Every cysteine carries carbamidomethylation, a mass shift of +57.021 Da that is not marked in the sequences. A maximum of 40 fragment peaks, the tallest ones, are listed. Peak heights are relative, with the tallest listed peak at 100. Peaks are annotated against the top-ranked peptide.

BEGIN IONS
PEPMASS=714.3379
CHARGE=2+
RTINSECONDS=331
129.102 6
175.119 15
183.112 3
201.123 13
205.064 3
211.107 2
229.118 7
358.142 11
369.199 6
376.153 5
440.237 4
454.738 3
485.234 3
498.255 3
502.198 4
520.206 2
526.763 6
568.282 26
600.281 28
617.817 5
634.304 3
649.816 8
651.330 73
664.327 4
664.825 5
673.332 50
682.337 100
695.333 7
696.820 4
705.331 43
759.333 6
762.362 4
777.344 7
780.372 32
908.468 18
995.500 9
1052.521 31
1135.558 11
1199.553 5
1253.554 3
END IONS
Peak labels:
175.119: y(1)
201.123: a(2)
205.064: internal M[Oxidation]G
211.107: b(2)-H2O
229.118: b(2)
358.142: b(3)-H2O
369.199: y(3)
376.153: b(3)
440.237: y(4)
454.738: y(8)²⁺
498.255: y(9)²⁺
502.198: b(5)-H2O
520.206: b(5)
526.763: y(10)²⁺
568.282: y(11)-CH4SO²⁺
600.281: y(11)²⁺
617.817: y(12)-CH4SO²⁺
634.304: y(6)-NH3
649.816: y(12)²⁺
651.330: y(6)
682.337: precursor-CH4SO²⁺
705.331: precursor-H2O²⁺
759.333: b(7)-H2O
762.362: y(7)-H2O
777.344: b(7)
780.372: y(7)
908.468: y(8)
995.500: y(9)
1052.521: y(10)
1135.558: y(11)-CH4SO
1199.553: y(11)
1253.554: b(12)
Suggested sequence: EVM[Oxidation]GSKEPNAGHR
Confidence: 99%
Also possible: none close
Formula: C57H94N20O21S; Share of listed intensity explained: 86%; Precursor neutral mass: 1426.661 Da; Order taken from the database: P8-N9, G11-H12

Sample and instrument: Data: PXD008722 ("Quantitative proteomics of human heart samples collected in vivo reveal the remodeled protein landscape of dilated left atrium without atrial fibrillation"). The sample was prepared from Homo sapiens. Experimental condition: material: right atrium biopsy; clinical group: mitral valve regurgitation; fraction: 9. enzyme=trypsin. MS instrument: Q Exactive | fragmentation: HCD.